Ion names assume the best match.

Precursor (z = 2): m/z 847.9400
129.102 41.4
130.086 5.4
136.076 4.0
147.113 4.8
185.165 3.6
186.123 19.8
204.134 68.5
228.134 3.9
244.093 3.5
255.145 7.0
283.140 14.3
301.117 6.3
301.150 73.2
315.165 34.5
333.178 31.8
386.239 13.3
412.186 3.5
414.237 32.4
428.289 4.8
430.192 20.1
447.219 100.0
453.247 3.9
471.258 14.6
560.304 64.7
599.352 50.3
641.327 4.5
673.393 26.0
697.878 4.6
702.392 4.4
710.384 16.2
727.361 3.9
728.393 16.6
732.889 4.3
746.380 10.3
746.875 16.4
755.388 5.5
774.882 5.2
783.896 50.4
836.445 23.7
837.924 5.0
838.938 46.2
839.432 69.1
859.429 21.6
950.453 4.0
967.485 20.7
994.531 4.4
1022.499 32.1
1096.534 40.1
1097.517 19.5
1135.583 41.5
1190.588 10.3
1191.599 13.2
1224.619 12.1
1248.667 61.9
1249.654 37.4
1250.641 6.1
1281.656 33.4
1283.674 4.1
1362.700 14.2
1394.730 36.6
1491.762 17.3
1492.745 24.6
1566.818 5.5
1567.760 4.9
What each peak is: {"y1 +K": 147.113, "y2 +G": 204.134, "y3 +E": 333.178, "y4 +N": 447.219, "y5 +I": 560.304, "y6 +I": 673.393, "y7 +Y": 836.445, "y8 +M": 967.485, "y9 +E": 1096.534, "y10 +K": 1224.619, "y11 +G": 1281.656, "y11^2+": 641.327, "y12 +I": 1394.730, "y12^2+": 697.878, "y13^2+ +D": 755.388, "y14^2+ +G": 783.896, "b2 +KG": 186.123, "b3 +D": 301.150, "b4 +I": 414.237, "b5 +G": 471.258, "b6 +K": 599.352, "b7 +E": 728.393, "b8 +M": 859.429, "b9 +Y": 1022.499, "b10 +I": 1135.583, "b11 +I": 1248.667, "b12 +N": 1362.700, "b13 +E": 1491.762, "b13^2+": 746.380, "b14^2+ +G": 774.882, "y1-H2O": 129.102, "y1-NH3": 130.086, "y3-H2O": 315.165, "y4-NH3": 430.192, "y8-NH3": 950.453, "y13-NH3": 1492.745, "y13-NH3^2+": 746.875, "b3-H2O": 283.140, "b5-H2O": 453.247, "b7-H2O": 710.384, "a4": 386.239, "precursor-H2O^2+": 838.938, "precursor-NH3^2+": 839.432, "IN internal": 228.134, "NE internal": 244.093, "NEG internal": 301.117, "imm. Y": 136.076}
Putative IDs:
1) KGDIGKEMYIINEGK (99%)
Elemental formula: C74H123N19O24S
Error: -3.2 ppm
Cleavages seen: 14 of 14
From protein: Cyclic nucleotide-gated channel alpha-3 (CNGA3, Q16281)
Taxon: Homo sapiens

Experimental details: Species: Homo sapiens. Peptides were generated by digestion with trypsin. Peptides were fragmented with HCD.